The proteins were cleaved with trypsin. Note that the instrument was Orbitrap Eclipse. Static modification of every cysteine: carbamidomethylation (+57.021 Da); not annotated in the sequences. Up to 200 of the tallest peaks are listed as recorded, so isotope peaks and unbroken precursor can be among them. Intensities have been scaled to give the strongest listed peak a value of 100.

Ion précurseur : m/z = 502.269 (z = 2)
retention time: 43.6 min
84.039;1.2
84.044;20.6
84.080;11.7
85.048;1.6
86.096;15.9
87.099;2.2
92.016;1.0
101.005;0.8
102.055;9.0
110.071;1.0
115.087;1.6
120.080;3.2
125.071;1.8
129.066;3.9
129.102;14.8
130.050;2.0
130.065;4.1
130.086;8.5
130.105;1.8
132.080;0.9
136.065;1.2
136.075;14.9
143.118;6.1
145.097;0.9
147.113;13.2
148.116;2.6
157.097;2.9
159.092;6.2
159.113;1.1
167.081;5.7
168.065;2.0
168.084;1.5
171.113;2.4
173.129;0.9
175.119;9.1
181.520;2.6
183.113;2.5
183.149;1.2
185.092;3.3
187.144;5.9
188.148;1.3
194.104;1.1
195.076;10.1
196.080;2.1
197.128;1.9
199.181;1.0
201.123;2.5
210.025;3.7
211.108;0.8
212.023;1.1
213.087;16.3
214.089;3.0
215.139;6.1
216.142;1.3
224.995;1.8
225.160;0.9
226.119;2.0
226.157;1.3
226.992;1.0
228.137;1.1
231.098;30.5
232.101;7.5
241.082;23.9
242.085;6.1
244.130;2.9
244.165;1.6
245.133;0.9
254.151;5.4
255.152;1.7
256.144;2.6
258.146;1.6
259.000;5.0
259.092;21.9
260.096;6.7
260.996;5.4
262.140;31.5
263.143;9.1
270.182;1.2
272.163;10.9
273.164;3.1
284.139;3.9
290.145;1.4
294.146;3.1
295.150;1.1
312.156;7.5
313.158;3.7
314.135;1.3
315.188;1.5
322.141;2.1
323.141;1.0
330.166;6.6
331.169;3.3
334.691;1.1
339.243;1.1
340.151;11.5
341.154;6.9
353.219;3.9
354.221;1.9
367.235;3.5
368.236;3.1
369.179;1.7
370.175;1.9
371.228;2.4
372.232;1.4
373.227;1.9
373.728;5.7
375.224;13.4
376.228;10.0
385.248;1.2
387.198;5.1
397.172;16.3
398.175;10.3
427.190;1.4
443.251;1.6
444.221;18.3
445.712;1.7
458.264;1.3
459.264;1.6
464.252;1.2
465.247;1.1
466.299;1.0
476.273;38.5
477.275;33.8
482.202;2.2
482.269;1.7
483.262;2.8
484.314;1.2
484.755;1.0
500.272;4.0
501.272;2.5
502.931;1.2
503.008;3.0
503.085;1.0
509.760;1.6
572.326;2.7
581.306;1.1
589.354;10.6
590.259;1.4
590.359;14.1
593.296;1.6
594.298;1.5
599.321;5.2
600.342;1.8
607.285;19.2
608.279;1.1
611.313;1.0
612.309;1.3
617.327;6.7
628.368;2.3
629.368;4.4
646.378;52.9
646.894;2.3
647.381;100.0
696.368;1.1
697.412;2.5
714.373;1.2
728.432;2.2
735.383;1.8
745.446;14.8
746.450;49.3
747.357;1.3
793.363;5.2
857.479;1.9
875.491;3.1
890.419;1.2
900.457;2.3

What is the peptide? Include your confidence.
{"EEVGLTLDK": "firm, 99%"}

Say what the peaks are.
147.11 = y(1) | 262.14 = y(2) | 375.22 = y(3) | 476.27 = y(4) | 589.35 = y(5) | 646.38 = y(6) | 745.45 = y(7) | 373.23 = y(7)++ | 259.09 = b(2) | 129.10 = y(1)-H2O | 130.09 = y(1)-NH3 | 244.13 = y(2)-H2O | 458.26 = y(4)-H2O | 572.33 = y(5)-NH3 | 628.37 = y(6)-H2O | 241.08 = b(2)-H2O | 340.15 = b(3)-H2O | 397.17 = b(4)-H2O | 102.06 = a(1) | 231.10 = a(2) | 330.17 = a(3) | 254.15 = int GLT-H2O | 270.18 = int VGL | 272.16 = int GLT | 371.23 = int VGLT | 443.25 = int LTLD | 84.04 = E-H2O immonium | 84.08 = K-NH3 immonium | 86.10 = L/I immonium | 85.05 = E-H2O immonium isotope | 87.10 = L/I immonium isotope | 148.12 = y(1) isotope | 232.10 = a(2) isotope | 242.09 = b(2)-H2O isotope | 245.13 = y(2)-H2O isotope | 255.15 = int GLT-H2O isotope | 260.10 = b(2) isotope | 263.14 = y(2) isotope | 273.16 = int GLT isotope | 331.17 = a(3) isotope

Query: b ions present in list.
b2.

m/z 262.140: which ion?
At m/z 262.140: y(2), corresponding to the last 2 residues (DK), charge 1+.

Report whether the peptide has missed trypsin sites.
Zero missed sites.

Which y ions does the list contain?
y1, y2, y3, y4, y5, y6 and y7.